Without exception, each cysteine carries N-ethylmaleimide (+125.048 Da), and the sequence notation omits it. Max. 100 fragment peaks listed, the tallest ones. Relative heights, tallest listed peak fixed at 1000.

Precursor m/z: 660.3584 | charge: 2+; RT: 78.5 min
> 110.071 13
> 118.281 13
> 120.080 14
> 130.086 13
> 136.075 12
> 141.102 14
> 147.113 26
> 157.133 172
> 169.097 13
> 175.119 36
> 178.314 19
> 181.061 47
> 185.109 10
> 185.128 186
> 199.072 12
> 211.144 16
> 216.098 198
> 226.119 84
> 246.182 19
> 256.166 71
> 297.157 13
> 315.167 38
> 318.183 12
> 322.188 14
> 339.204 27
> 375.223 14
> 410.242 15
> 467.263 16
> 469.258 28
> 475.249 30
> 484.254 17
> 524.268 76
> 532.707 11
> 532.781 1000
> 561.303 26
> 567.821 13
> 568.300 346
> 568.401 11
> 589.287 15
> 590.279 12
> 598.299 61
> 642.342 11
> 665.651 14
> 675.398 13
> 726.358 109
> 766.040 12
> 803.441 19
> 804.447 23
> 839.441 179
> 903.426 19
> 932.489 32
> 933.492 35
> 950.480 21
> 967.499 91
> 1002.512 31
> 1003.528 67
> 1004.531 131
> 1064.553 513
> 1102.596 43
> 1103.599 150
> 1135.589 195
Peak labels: y1 at 175.119, y2 at 322.188, y3 at 469.258, y4 at 598.299, y5 at 726.358, y6 at 839.441, y7 at 967.499, y7^2 at 484.254, y8 at 1064.553, y8^2 at 532.781, y9 at 1135.589, y9^2 at 568.300, b2 at 185.128, b3 at 256.166, y7-NH3 at 950.480, y7-H2O^2 at 475.249, y8-NH3^2 at 524.268, a2 at 157.133, AP-CO internal at 141.102, AP internal at 169.097, PQ internal at 226.119, APQ internal at 297.157, PQL internal at 339.204, IAPQ internal at 410.242, PQLQ internal at 467.263, immonium F at 120.080
Assignment: AIAPQLQEFFR, probability 0.99
Modifications: none
Elemental formula: C62H94N16O16
Calculated monoisotopic mass: 1318.7034 Da
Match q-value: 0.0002
Observed mass: 1318.702 Da
Residues the ladder does not order: A1-I2

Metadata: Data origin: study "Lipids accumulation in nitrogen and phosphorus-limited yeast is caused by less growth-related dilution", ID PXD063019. Species listed for the study: Yarrowia lipolytica and Rhodotorula toruloides. Sample conditions: strain: IFO0880; material: cells; method: label-free data-dependent acquisition, Orbitrap Fusion Lumos. Cleavage enzyme: trypsin. The spectra were recorded with HCD fragmentation.